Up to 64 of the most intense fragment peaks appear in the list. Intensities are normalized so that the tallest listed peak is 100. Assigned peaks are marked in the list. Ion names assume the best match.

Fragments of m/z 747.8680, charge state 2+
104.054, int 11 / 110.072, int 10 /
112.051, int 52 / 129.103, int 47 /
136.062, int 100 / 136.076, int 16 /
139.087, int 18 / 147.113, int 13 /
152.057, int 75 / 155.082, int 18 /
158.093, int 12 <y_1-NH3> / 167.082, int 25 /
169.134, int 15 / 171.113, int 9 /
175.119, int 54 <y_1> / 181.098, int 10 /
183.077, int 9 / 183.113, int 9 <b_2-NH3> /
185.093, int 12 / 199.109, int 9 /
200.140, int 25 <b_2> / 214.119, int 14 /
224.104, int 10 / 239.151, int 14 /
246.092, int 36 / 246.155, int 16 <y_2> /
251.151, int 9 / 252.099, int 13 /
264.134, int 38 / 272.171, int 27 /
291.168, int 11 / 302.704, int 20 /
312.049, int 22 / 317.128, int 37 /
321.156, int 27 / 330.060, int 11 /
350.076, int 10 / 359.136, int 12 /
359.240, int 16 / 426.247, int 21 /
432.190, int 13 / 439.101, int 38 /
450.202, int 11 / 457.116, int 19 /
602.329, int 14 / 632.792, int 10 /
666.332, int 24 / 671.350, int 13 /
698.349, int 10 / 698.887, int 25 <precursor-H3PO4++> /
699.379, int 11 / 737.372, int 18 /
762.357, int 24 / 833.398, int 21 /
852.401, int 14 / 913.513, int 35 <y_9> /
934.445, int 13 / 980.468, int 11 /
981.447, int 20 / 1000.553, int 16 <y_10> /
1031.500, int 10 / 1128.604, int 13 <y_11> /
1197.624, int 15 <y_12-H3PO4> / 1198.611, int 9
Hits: {"KAS[Phospho]QSPESGVVVAR": "strong, 85%", "something unlisted": "very weak, 15%"}
Error: -1.7 ppm
Explained intensity: 17%
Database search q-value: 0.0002
From protein: Pseudouridine synthase TruD/Pus7 (NCU06428, Q7RYY7)
Position in protein: 664-677
Neutral mass: 1493.721 Da

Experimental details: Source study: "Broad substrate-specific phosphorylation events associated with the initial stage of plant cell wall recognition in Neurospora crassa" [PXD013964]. Sample source (organism): Neurospora crassa. Enzyme used for proteolysis: trypsin. The experiment used Q Exactive as its mass spectrometer.